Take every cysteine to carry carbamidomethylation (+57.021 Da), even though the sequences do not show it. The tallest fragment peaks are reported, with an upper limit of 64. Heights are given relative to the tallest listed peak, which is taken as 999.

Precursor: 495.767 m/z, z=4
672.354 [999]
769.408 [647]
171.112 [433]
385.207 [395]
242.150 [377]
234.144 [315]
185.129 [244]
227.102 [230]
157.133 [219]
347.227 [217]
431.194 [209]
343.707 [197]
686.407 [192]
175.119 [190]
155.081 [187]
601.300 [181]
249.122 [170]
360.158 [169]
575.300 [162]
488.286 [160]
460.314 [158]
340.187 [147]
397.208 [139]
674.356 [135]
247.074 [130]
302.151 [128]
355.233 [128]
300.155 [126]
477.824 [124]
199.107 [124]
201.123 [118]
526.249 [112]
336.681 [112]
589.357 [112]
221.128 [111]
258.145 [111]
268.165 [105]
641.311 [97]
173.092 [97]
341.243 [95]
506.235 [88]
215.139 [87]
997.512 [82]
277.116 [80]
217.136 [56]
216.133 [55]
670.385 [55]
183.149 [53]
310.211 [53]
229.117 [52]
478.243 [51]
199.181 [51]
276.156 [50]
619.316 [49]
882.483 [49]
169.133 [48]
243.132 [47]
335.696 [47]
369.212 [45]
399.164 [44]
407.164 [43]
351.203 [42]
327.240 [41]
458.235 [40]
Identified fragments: y2 +SK (234.144); y3 +I (347.227); y4 +I (460.314); y5 +E (589.357); y6 +P (686.407); y6(2+) (343.707); b2 +AT (173.092); y2-H2O (216.133); b2-H2O (155.081); b3-H2O (302.151); b4-H2O (431.194)
Shortlist:
- ATFENPGDHVLLPEIISK (confidence 90%)
Mods: none; Monoisotopic mass: 1979.0364 Da; Intensity explained: 19%; Backbone bonds with an ion: 6 of 17; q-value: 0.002; Precursor neutral mass: 1979.039 Da
Probably co-isolated: AVALMDLPPGLEEK, charge 3, m/z 494.93; its peaks: b2 (171.112); b3 (242.150); y2 (276.156); b4 (355.233); y5 (575.300); b6 (601.300); y6 (672.354); y7 (769.408); y9 (997.512)

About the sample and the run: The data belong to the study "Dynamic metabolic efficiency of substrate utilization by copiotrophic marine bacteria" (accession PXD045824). Organisms in this study: Alteromonas macleodii and Ruegeria pomeroyi DSS-3. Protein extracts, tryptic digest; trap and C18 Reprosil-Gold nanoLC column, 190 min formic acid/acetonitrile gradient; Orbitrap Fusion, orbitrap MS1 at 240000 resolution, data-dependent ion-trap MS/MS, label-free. Experimental condition: strain: DSS-3; material: cells; medium: acetate. Digestion was done with trypsin. Mass spectrometer used: Orbitrap Fusion.